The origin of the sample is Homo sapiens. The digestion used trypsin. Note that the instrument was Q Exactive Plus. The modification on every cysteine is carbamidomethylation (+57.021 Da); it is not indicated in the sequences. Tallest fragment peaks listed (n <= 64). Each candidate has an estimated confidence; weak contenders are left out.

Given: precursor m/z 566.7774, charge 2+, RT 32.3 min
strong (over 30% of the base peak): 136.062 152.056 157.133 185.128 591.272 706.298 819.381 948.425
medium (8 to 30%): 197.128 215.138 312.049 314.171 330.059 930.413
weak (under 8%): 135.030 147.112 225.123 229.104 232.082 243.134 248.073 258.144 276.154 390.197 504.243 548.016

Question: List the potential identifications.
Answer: ALELDSNNEK (firm, 99%)

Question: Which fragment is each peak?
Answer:
| m/z | ion |
|---|---|
| 157.13 | a(2) |
| 185.13 | b(2) |
| 819.38 | y(7) |
| 706.30 | y(6) |
| 948.43 | y(8) |
| 591.27 | y(5) |
| 930.41 | y(8)-H2O |
| 215.14 | internal LE-CO |
| 314.17 | b(3) |
| 390.20 | y(3) |
| 504.24 | y(4) |
| 225.12 | internal LE-H2O |
| 243.13 | internal LE |
| 276.15 | y(2) |
| 258.14 | y(2)-H2O |
| 147.11 | y(1) |

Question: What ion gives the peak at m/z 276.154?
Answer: The identity of the m/z 276.154 peak is y(2): the last 2 residues (EK), charge 1+.

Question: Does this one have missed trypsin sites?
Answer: Missed cleavages: none.